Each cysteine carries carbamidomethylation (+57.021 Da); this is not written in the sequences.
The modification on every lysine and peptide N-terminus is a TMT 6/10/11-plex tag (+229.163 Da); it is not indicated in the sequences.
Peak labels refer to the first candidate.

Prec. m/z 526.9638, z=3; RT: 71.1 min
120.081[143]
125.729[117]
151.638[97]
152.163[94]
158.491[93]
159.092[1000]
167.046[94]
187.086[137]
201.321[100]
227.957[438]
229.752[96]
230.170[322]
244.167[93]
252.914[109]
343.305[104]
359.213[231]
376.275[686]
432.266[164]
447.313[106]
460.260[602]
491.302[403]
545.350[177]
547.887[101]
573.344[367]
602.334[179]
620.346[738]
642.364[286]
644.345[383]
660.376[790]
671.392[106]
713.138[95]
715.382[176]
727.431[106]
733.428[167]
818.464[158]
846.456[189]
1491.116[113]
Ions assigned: 159.092 [immonium W]; 230.170 [cleaved tag]; 359.213 [b1]; 376.275 [y1]; 432.266 [a2]; 460.260 [b2]; 491.302 [y2]; 545.350 [a3]; 573.344 [b3]; 602.334 [y3-H2O]; 620.346 [y3]; 642.364 [b4-H2O]; 660.376 [b4]; 733.428 [y4]; 818.464 [a5]; 846.456 [b5]
ID: ETISWIEDK
Conf.: confident, 99%
Monoisotopic mass: 1577.8707 Da
Precursor mass error: -0.7 ppm
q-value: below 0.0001
Source protein: Spectrin beta chain (beta-Spec, Q00963)
Taxon: Drosophila melanogaster
Residues whose order the peaks leave open: none

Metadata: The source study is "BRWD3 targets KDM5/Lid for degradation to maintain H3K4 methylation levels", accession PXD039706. The origin of the sample is Drosophila melanogaster. The sample: material: embryos; time: 18-24 h after egg laying; extract: anti-HA immunoprecipitation; mixed conditions: BRWD3-HA IP and Oregon-R control IP, 3 replicates each. The protease here was trypsin. Fragment spectra were generated by HCD and measured on Orbitrap Fusion.